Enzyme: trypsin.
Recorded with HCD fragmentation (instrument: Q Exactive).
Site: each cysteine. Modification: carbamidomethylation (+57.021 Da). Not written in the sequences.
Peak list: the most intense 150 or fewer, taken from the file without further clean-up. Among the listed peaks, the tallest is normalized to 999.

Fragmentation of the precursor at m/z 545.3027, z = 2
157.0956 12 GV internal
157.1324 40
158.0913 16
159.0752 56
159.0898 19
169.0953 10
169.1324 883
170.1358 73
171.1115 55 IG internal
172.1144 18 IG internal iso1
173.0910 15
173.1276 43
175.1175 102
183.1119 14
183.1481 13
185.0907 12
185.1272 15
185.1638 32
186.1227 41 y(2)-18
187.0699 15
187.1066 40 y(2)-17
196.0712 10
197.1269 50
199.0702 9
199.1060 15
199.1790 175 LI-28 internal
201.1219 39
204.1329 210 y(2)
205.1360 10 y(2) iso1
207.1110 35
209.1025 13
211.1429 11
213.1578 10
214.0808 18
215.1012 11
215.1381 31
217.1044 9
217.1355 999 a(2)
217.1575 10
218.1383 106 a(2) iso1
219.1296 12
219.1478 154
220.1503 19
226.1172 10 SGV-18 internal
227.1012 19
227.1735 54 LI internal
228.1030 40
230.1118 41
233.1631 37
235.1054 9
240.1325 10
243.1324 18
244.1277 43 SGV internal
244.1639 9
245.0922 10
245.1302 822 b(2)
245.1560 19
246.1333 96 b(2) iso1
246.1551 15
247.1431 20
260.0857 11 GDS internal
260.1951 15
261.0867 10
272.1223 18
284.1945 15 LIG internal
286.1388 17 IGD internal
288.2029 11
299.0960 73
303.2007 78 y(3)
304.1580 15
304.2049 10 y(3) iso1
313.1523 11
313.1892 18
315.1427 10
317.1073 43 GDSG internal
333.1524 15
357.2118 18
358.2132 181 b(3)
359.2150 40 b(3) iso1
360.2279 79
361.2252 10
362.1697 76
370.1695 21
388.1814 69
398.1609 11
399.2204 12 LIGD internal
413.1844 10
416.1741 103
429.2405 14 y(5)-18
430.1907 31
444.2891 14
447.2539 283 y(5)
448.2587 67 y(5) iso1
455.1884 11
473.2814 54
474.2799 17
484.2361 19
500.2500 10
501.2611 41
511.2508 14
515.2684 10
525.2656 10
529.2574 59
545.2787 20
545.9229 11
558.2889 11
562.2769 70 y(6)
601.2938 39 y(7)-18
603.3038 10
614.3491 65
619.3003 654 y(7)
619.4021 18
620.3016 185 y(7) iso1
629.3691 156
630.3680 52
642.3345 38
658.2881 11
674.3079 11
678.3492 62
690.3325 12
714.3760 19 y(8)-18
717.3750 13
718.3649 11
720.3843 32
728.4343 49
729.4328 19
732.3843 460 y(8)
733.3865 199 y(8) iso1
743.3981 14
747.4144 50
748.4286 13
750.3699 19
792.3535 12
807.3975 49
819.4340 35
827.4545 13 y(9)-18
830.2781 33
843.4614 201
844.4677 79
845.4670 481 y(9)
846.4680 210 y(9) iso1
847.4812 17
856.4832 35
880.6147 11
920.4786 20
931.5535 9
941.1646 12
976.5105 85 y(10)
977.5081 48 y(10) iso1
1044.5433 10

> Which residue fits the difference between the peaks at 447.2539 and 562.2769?
The peaks are 115.0230 apart, matching aspartate (D) with residue mass 115.0269.

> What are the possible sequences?
LMLIGDSGVGK, 0.99

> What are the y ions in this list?
y2, y3, y5, y6, y7, y8, y9 and y10.